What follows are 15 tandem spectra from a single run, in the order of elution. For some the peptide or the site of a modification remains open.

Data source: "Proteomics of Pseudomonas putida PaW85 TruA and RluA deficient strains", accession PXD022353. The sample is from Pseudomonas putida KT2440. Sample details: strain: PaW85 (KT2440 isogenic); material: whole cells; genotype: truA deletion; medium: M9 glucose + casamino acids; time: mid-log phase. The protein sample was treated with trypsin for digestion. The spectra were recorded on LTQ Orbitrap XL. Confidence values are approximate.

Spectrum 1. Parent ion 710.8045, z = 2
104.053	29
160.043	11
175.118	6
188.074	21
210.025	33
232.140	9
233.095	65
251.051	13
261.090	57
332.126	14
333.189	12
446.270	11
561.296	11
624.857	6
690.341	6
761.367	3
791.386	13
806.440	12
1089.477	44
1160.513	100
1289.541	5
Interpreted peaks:
- 175.118: y1 +R
- 232.140: y2 +G
- 333.189: y3 +T
- 446.270: y4 +L
- 561.296: y5 +D
- 690.341: y6 +E
- 791.386: y7 +T
- 1089.477: y11
- 1160.513: y12 +A
- 1289.541: y13 +E
- 261.090: b2 +ME
- 332.126: b3 +A
- 233.095: a2
- 104.053: immonium M
Sequence: MEAGN(-17.03)GSTEDLTGR, leaning, 70%; else other, doubtful, 30%

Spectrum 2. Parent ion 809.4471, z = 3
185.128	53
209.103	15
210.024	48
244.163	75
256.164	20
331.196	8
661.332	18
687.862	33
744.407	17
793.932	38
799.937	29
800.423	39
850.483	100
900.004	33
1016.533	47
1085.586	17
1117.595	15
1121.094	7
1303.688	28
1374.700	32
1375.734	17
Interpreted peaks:
- 244.163: y2 +PK
- 1117.595: y11
- 1303.688: y13 +GE
- 1374.700: y14 +A
- 687.862: y14++
- 744.407: y15++ +I
- 793.932: y16++ +V
- 850.483: y17++ +L
- 900.004: y18++ +V
- 1085.586: y21++ +ENQ
- 1121.094: y22++ +A
- 185.128: b2 +AL
- 256.164: b3 +A
- 331.196: int. KTT
Sequence: ALAENQVLVIAGETGSGKTTQLPK via the M+1 peak, fairly confident, 90%
Mods: none
Formula: C105H181N29O36
Theoretical neutral mass: 2424.3224 Da
Intensity explained: 69%
Bond coverage: 10 of 23
Order not shown by the fragments: A1-L2, E4-Q6, G12-E13, T14-L22, P23-K24

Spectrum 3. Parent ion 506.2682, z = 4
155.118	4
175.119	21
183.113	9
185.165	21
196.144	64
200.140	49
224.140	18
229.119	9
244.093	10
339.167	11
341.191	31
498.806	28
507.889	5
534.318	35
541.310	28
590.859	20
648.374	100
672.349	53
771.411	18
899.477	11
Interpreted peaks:
- 341.191: y3 +HGK
- 541.310: y5 +TV
- 672.349: y6 +M
- 771.411: y7 +V
- 899.477: y8 +Q
- 200.140: a2
Sequence: NIDVHTTLIDQVMTVHGK via the M+1 peak, leaning, 75%; else NIDIHSTLIDQVMTVHGK via the M+1 peak, doubtful, 15%; else other, doubtful, 10%

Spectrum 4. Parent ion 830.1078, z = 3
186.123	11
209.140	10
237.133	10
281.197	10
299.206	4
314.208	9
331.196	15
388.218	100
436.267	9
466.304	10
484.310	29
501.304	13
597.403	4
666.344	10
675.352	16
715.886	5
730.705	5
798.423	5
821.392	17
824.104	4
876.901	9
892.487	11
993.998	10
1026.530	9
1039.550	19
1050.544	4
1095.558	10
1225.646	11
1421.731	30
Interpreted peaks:
- 388.218: y4
- 501.304: y5 +L
- 892.487: y8 +YVE
- 1039.550: y9 +F
- 1225.646: y11 +SV
- 1026.530: y19++
- 186.123: b2 +GK
- 299.206: b3 +I
- 436.267: b4 +H
- 675.352: b13++
- 798.423: b15++ +VF
- 993.998: b18++ +YVE
- 1050.544: b19++ +L
- 281.197: b3-H2O
- 666.344: b13-H2O++
- 715.886: b14-H2O++
- 824.104: p-NH3+++
Sequence: GKIHDIAYLGGHSVFYVELPSGK via the M+1 peak, fairly confident, 90%
Mods: none
Formula: C116H175N29O32
Theoretical neutral mass: 2486.2958 Da
Intensity explained: 61%
Bond coverage: 9 of 22
Order not shown by the fragments: G1-K2, D5-H12, Y16-E18, P20-K23

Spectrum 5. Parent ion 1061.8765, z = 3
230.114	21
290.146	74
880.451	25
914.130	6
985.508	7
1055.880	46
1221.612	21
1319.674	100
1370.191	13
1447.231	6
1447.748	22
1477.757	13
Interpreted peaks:
- 290.146: y2 +DR
- 1221.612: y21++
- 1319.674: y23++ +PV
- 1370.191: y24++ +T
- 230.114: b2 +TQ
- 1447.231: b26++
- 1055.880: p-NH3+++
Sequence: TQTLTPVHEVNSGVFLAHATIYRELDDR via the M+1 peak, tentative, 60%; else other, tentative, 40%

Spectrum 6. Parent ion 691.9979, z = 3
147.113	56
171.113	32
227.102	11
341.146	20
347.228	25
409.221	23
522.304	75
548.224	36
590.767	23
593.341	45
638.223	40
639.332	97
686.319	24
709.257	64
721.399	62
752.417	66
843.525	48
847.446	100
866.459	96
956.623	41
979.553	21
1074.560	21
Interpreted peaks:
- 147.113: y1 +K
- 347.228: y3 +SI
- 639.332: y5 +YE
- 752.417: y6 +L
- 866.459: y7 +N
- 979.553: y8 +L
- 638.223: b5
- 709.257: b6 +A
- 548.224: b9++ +KEE
- 686.319: p-NH3+++
Sequence: C(+39.99)LEHDAKEELNLYESIK, tentative, 60%; else C(+39.99)LEHDAKEEINLYESIK, doubtful, 10%; else other, doubtful, 30%

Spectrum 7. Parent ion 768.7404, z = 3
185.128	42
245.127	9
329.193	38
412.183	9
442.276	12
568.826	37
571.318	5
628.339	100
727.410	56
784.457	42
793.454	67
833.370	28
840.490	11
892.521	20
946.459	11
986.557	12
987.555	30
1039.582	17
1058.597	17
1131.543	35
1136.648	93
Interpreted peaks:
- 329.193: y3 +PGR
- 442.276: y4 +I
- 571.318: y5 +E
- 628.339: y6 +G
- 727.410: y7 +V
- 840.490: y8 +L
- 987.555: y9 +F
- 1058.597: y10 +A
- 412.183: int. PQAD
Sequence: AVSYLTPQADQAAFLVGEIPGR via the M+1 peak, fairly confident, 90%
Mods: none
Formula: C104H163N27O32
Theoretical neutral mass: 2302.1957 Da
Intensity explained: 40%
Bond coverage: 8 of 21
Order not shown by the fragments: A1-A12, P20-R22

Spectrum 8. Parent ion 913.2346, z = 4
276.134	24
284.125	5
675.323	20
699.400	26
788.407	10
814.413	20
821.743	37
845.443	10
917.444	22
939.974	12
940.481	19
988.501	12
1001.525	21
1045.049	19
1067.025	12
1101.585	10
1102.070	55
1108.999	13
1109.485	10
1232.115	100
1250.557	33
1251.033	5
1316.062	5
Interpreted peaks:
- 699.400: y6
- 1001.525: y9 +NST
- 814.413: b14++
- 939.974: b17++ +PPG
- 988.501: b18++ +P
- 1045.049: b19++ +L
- 1101.585: b20++ +I
- 845.443: b23+++ +FNA
- 940.481: b17++ isotope
Sequence: EFLRGEYAAGKEIYPPGPLIFNALNSTPLDQVK via the M+2 peak, fairly confident, 85%; else other, doubtful, 15%
Mods: none
Formula: C169H259N41O49
Theoretical neutral mass: 3646.9035 Da
Intensity explained: 30%
Bond coverage: 8 of 32
Order not shown by the fragments: E1-Y14, P15-G17, F21-A23, N25-T27, P28-K33

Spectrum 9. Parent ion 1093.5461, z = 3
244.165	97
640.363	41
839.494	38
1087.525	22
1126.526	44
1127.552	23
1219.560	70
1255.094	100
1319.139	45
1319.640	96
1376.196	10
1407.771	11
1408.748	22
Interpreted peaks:
- 244.165: y2 +PK
- 1126.526: y21++
- 1219.560: y22++ +W
- 1255.094: y23++ +A
- 1319.139: y24++ +K
- 640.363: b6
- 839.494: b8 +KA
- 1319.640: y24++ isotope
Sequence: GVIEQLKAWGATGAEELDGREENITFSMPK via the M+2 peak, tentative, 60%; else other, tentative, 40%

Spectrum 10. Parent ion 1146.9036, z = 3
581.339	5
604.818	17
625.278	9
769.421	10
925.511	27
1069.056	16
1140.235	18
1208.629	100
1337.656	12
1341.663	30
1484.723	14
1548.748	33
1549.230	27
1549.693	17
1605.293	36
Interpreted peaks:
- 581.339: y5
- 769.421: y7 +TS
- 925.511: y9 +GV
- 1208.629: y12 +PAD
- 604.818: y12++
- 1337.656: y13 +E
- 1484.723: y14 +F
- 1341.663: y24++
- 1548.748: y28++
- 1605.293: y29++ +I
- 625.278: b6-NH3
- 1140.235: p-H2O+++
Sequence: QVIGDEISDDYIKSFLEFEPADGVTSPSLHK via the M+2 peak, fairly confident, 85%; else other, doubtful, 15%
Mods: none
Formula: C154H234N36O53
Theoretical neutral mass: 3435.6722 Da
Intensity explained: 84%
Bond coverage: 9 of 30
Order not shown by the fragments: Q1-V2, G4-I7, S8-E17, P20-D22, G23-V24, T25-S26, P27-K31

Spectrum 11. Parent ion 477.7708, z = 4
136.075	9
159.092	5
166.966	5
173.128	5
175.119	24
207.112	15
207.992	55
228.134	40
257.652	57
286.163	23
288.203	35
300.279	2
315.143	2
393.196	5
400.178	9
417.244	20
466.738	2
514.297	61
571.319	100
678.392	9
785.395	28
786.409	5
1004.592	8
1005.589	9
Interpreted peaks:
- 175.119: y1 +R
- 288.203: y2 +I
- 417.244: y3 +E
- 514.297: y4 +P
- 257.652: y4++
- 571.319: y5 +G
- 286.163: y5++
- 228.134: b3 +GGL
- 1004.592: b11
- 1005.589: b11 isotope
Sequence: GGLVALTHALAMSLGPEIR via the M+2 peak, fairly confident, 90%
Mods: none
Formula: C84H144N24O24S
Theoretical neutral mass: 1905.0506 Da
Intensity explained: 71%
Bond coverage: 7 of 18
Order not shown by the fragments: G1-L3, V4-A11, M12-L14

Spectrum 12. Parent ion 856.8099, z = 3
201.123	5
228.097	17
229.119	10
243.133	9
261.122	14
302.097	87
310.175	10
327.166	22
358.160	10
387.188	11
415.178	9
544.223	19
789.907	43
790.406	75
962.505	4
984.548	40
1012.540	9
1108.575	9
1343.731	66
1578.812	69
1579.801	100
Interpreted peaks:
- 310.175: y2 +YK
- 984.548: y8
- 1343.731: y11 +PYV
- 1012.540: b10
Sequence: AVTAQAIEEVVIPYVPVEHLVYK via the M+1 peak, tentative, 60%; else other, tentative, 40%

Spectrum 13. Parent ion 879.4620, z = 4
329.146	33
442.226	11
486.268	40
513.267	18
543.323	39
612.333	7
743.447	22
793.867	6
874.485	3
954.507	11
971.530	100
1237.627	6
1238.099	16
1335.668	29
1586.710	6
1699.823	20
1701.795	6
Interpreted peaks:
- 543.323: y5
- 743.447: y7 +SL
- 874.485: y8 +M
- 971.530: y9 +P
- 486.268: y9++
- 329.146: b3 +DNV
- 442.226: b4 +L
- 513.267: b5 +A
- 612.333: b6 +V
- 954.507: y9-NH3
Sequence: DNVLAVTLPVDSSYNPDRPNM(+15.99)LLPMSLGPITR via the M+3 peak, leaning, 80%; else other, doubtful, 20%

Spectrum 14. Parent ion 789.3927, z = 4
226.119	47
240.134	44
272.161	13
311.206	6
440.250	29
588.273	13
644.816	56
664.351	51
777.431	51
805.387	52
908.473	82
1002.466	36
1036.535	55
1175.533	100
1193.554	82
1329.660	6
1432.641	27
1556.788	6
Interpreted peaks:
- 664.351: y6
- 777.431: y7 +I
- 908.473: y8 +M
- 1036.535: y9 +Q
- 1432.641: b14
- 1002.466: b19++
Sequence: SHAGVASC(+57.02)MFEALAKESINIQMISTSEIK via the M+2 peak, tentative, 60%; else other, tentative, 40%

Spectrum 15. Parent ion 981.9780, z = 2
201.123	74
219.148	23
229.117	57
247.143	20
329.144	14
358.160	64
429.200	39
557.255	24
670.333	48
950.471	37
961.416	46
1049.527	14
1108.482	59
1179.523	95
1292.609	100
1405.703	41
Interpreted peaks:
- 961.416: y8
- 1108.482: y9 +F
- 1179.523: y10 +A
- 1292.609: y11 +L
- 1405.703: y12 +L
- 229.117: b2 +DI
- 358.160: b3 +E
- 429.200: b4 +A
- 557.255: b5 +Q
- 670.333: b6 +L
- 201.123: a2
- 329.144: int. EAQ
Sequence: DIEAQLLAFGMHWSSEK via the M+1 peak, confident, 99%
Mods: none
Formula: C88H132N22O27S
Theoretical neutral mass: 1960.9353 Da
Intensity explained: 88%
Bond coverage: 8 of 16
Order not shown by the fragments: D1-I2, G10-K17